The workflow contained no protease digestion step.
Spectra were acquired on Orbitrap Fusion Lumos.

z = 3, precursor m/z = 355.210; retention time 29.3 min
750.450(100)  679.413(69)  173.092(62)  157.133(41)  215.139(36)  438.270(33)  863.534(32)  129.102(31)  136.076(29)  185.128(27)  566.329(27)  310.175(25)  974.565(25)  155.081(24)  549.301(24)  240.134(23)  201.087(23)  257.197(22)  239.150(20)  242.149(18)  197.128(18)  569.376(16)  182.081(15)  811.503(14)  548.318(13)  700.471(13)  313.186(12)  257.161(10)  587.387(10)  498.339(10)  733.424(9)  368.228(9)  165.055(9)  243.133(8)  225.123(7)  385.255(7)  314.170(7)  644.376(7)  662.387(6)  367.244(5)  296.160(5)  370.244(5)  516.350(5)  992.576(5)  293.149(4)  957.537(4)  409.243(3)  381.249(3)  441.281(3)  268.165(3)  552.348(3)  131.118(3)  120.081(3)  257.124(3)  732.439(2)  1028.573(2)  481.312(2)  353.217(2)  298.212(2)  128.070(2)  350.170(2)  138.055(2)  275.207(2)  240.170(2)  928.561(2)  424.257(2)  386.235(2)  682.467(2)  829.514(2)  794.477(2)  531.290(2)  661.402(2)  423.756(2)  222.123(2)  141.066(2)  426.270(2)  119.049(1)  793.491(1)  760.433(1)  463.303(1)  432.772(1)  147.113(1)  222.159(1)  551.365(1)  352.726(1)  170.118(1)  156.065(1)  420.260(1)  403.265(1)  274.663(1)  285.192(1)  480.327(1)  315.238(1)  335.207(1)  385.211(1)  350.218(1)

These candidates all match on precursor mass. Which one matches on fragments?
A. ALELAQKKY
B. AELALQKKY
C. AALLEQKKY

B.

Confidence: confident, 99%
Ions assigned: 136.076 (imm(Y)); 157.133 (LA-CO internal); 173.092 (a2); 182.081 (y1); 185.128 (LA internal); 201.087 (b2); 215.139 (EL-CO internal); 225.123 (EL-H2O internal); 242.149 (LQ internal); 243.133 (EL internal); 257.161 (QK internal); 257.197 (KK internal); 293.149 (y2-NH3); 296.160 (b3-H2O); 298.212 (LAL internal); 310.175 (y2); 313.186 (ALQ internal); 314.170 (b3); 370.244 (LQK internal); 385.211 (b4); 385.255 (QKK internal); 420.260 (y3-H2O); 423.756 (y7-NH3(2+)); 426.270 (LALQ internal); 432.772 (b8-H2O(2+)); 438.270 (y3); 441.281 (ALQK internal); 498.339 (LQKK internal); 548.318 (y4-H2O); 549.301 (y4-NH3); 566.329 (y4); 662.387 (y5-NH3); 679.413 (y5); 733.424 (y6-NH3); 750.450 (y6); 863.534 (y7); 974.565 (y8-H2O); 992.576 (y8)